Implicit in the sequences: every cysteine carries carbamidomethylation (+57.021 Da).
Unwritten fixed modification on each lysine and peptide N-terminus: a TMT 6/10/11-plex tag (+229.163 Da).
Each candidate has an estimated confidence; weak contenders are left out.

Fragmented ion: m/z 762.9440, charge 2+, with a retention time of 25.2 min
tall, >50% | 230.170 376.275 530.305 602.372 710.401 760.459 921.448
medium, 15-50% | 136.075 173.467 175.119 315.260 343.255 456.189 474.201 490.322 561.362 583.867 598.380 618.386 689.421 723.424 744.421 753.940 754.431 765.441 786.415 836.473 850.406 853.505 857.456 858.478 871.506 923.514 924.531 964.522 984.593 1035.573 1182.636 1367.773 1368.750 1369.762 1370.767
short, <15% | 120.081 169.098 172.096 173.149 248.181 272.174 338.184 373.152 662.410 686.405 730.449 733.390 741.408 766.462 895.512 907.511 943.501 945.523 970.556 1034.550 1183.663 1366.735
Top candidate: LFAGAAYPEK (very strong)
Modifications: only the fixed ones | Molecular formula: C67[13C]8H115N13[15N]2O18 | Share of listed intensity explained: 41% | Bonds covered: 8 of 9
Assignments:
  230.17 tag ion
  602.37 y3
  376.28 y1
  760.46 b6
  923.51 b7
  343.26 b1
  964.52 y7
  490.32 b2
  754.43 precursor-NH3++
  836.47 y5
  689.42 b5
  1035.57 y8
  1182.64 y9
  765.44 y4
  136.08 Y immonium
  561.36 b3
  618.39 b4
  315.26 a1
  753.94 precursor-H2O++
  120.08 F immonium
  907.51 y6

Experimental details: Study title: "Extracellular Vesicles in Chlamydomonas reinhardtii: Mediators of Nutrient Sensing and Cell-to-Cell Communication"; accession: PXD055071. This sample is of Chlamydomonas reinhardtii origin. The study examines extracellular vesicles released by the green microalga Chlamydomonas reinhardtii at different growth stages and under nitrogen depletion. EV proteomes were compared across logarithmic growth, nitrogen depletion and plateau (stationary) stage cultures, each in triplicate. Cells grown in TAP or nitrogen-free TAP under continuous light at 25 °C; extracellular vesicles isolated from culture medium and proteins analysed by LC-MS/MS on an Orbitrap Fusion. Sample conditions: material: extracellular vesicles from culture medium. Proteolysis: trypsin. Measured on Orbitrap Fusion (HCD).